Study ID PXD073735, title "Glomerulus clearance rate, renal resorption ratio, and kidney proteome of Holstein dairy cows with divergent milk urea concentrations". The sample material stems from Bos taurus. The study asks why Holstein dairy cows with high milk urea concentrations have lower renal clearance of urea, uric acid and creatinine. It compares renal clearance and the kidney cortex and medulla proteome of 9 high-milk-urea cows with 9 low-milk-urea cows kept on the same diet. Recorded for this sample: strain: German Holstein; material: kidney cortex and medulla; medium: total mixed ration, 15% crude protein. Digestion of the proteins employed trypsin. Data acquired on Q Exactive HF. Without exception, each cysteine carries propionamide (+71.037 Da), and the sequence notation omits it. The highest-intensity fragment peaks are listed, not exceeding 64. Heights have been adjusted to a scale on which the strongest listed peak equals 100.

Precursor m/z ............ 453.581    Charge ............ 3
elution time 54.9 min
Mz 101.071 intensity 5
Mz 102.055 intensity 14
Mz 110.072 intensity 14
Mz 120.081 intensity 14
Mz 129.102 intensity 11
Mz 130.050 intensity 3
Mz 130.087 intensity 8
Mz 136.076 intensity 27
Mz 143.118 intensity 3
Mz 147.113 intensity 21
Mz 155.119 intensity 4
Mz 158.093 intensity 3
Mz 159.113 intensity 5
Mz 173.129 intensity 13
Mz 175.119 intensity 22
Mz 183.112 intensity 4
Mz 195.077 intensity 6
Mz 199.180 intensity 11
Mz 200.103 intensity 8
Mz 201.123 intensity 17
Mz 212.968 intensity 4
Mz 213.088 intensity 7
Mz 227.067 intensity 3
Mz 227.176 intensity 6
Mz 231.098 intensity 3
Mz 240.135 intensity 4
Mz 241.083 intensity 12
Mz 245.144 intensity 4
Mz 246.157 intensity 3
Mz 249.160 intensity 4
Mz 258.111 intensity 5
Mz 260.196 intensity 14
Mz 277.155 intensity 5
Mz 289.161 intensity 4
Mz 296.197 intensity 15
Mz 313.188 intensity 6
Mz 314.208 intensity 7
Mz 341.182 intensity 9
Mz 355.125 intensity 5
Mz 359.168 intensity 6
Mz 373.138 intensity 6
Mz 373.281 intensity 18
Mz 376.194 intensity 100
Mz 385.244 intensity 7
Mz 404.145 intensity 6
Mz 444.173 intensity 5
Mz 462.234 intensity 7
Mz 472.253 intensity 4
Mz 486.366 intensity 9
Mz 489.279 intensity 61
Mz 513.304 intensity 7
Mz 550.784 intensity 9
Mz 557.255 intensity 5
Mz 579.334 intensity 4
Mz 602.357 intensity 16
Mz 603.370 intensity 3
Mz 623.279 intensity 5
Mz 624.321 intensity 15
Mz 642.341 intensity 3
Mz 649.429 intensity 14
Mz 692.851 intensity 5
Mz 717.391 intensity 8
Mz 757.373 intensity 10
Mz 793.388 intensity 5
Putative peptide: LSLAQEDLISNR
ID confidence: confident
Next best: none
Molecular formula: C57H99N17O21
Explained intensity: 56%
Bond coverage: 10 of 11
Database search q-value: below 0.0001
Protein: Early endosome antigen 1 (EEA1, A0AAA9T7M1)
Location: 1111-1122
Protein's organism: Bos taurus
Order not fixed by the main ion series: L1-S2
Fragment ions:
Mz 101.071 intensity 5 annotation imm Q
Mz 102.055 intensity 14 annotation imm E
Mz 110.072 intensity 14 annotation ?
Mz 120.081 intensity 14 annotation ?
Mz 129.102 intensity 11 annotation ?
Mz 130.050 intensity 3 annotation ?
Mz 130.087 intensity 8 annotation ?
Mz 136.076 intensity 27 annotation ?
Mz 143.118 intensity 3 annotation ?
Mz 147.113 intensity 21 annotation ?
Mz 155.119 intensity 4 annotation ?
Mz 158.093 intensity 3 annotation y1-NH3
Mz 159.113 intensity 5 annotation ?
Mz 173.129 intensity 13 annotation a2
Mz 175.119 intensity 22 annotation y1
Mz 183.112 intensity 4 annotation b2-H2O
Mz 195.077 intensity 6 annotation ?
Mz 199.180 intensity 11 annotation internal-LI-CO
Mz 200.103 intensity 8 annotation internal-AQ
Mz 201.123 intensity 17 annotation b2
Mz 212.968 intensity 4 annotation ?
Mz 213.088 intensity 7 annotation ?
Mz 227.067 intensity 3 annotation ?
Mz 227.176 intensity 6 annotation internal-LI
Mz 231.098 intensity 3 annotation ?
Mz 240.135 intensity 4 annotation ?
Mz 241.083 intensity 12 annotation ?
Mz 245.144 intensity 4 annotation y4++
Mz 246.157 intensity 3 annotation ?
Mz 249.160 intensity 4 annotation ?
Mz 258.111 intensity 5 annotation ?
Mz 260.196 intensity 14 annotation ?
Mz 277.155 intensity 5 annotation ?
Mz 289.161 intensity 4 annotation y2
Mz 296.197 intensity 15 annotation b3-H2O
Mz 313.188 intensity 6 annotation internal-LAQ
Mz 314.208 intensity 7 annotation b3
Mz 341.182 intensity 9 annotation ?
Mz 355.125 intensity 5 annotation internal-QED-H2O
Mz 359.168 intensity 6 annotation y3-NH3
Mz 373.138 intensity 6 annotation internal-QED
Mz 373.281 intensity 18 annotation ?
Mz 376.194 intensity 100 annotation y3
Mz 385.244 intensity 7 annotation b4
Mz 404.145 intensity 6 annotation ?
Mz 444.173 intensity 5 annotation internal-AQED
Mz 462.234 intensity 7 annotation ?
Mz 472.253 intensity 4 annotation y4-NH3
Mz 486.366 intensity 9 annotation ?
Mz 489.279 intensity 61 annotation y4
Mz 513.304 intensity 7 annotation b5
Mz 550.784 intensity 9 annotation ?
Mz 557.255 intensity 5 annotation ?
Mz 579.334 intensity 4 annotation ?
Mz 602.357 intensity 16 annotation y5
Mz 603.370 intensity 3 annotation ?
Mz 623.279 intensity 5 annotation ?
Mz 624.321 intensity 15 annotation ?
Mz 642.341 intensity 3 annotation b6
Mz 649.429 intensity 14 annotation ?
Mz 692.851 intensity 5 annotation ?
Mz 717.391 intensity 8 annotation y6
Mz 757.373 intensity 10 annotation b7
Mz 793.388 intensity 5 annotation ?